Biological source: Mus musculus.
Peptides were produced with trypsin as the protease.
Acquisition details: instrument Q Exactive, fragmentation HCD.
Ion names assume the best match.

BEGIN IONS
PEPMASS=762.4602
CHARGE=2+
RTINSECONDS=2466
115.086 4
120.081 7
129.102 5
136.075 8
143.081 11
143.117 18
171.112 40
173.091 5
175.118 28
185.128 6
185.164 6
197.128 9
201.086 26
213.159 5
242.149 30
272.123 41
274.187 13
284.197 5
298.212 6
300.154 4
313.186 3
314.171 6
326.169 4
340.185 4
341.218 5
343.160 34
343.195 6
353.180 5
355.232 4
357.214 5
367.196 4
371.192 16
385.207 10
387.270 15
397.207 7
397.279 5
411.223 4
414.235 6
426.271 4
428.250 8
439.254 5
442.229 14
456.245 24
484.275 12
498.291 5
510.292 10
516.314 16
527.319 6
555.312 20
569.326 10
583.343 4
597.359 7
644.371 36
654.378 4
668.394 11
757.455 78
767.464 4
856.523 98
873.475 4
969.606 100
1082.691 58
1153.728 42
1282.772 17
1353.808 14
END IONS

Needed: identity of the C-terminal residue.
Arginine (R).

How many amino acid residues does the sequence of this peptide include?
It contains 14 residues.

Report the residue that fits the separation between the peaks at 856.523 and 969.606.
Gap 113.083: leucine or isoleucine (L/I), residue mass 113.084.

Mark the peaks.
mz,ion
175.12,y1
274.19,y2
387.27,y3
516.31,y4
644.37,y5
757.46,y6
856.52,y7
969.61,y8
1082.69,y9
1153.73,y10
1282.77,y11
1353.81,y12
171.11,b2
242.15,b3
371.19,b4
442.23,b5
555.31,b6
668.39,b7
767.46,b8
353.18,b4-18
143.12,a2
343.20,a4
414.24,a5
527.32,a6
115.09,internal AA-28
143.08,internal AA
173.09,internal AE-28
185.13,internal AL
185.16,internal LV-28
201.09,internal AE
213.16,internal LV
272.12,internal AAE
298.21,internal ALL
314.17,internal EAL
341.22,internal VLQ
343.16,internal AAEA
385.21,internal AEAL
397.28,internal ALLV
484.28,internal LQEL

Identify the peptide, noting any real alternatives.
VAAEALLVLQELVR
Posterior probability: 99%

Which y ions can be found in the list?
y1, y2, y3, y4, y5, y6, y7, y8, y9, y10, y11 and y12.

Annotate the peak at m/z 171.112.
m/z 171.112, ion b2, the first 2 residues (VA), charge 1+.